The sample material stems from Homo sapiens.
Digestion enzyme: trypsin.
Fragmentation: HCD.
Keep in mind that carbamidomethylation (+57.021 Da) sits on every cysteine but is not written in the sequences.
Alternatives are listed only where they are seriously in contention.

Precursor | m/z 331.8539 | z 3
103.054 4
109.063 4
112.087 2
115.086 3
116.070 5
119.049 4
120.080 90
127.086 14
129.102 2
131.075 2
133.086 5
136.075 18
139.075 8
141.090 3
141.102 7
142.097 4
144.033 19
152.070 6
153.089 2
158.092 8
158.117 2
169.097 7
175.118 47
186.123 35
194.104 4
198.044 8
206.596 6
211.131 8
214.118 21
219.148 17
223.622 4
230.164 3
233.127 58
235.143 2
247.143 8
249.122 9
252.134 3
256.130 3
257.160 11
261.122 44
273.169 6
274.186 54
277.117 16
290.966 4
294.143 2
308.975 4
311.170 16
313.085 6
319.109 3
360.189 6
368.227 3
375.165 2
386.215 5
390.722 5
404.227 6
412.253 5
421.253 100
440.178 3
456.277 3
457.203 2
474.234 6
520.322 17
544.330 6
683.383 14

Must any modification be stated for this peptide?
No.

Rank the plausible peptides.
NVPYVFVR
Chance of being right: 0.99
Not ruled out: none

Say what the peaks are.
{"421.253": "y3", "120.080": "imm. F", "233.127": "PY-CO internal", "274.186": "y2", "175.118": "y1", "261.122": "PY internal", "186.123": "a2", "214.118": "b2", "136.075": "imm. Y", "520.322": "y4", "219.148": "VF-CO internal", "311.170": "b3", "683.383": "y5", "257.160": "y2-NH3", "247.143": "VF internal", "158.092": "y1-NH3", "211.131": "y3(2+)", "474.234": "b4", "360.189": "VPY internal", "404.227": "y3-NH3", "390.722": "y6(2+)", "457.203": "b4-NH3", "112.087": "imm. R-NH3", "294.143": "b3-NH3"}

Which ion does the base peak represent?
Ion: y3. m/z: 421.253. Corresponds to the last 3 residues (FVR), charge 1+.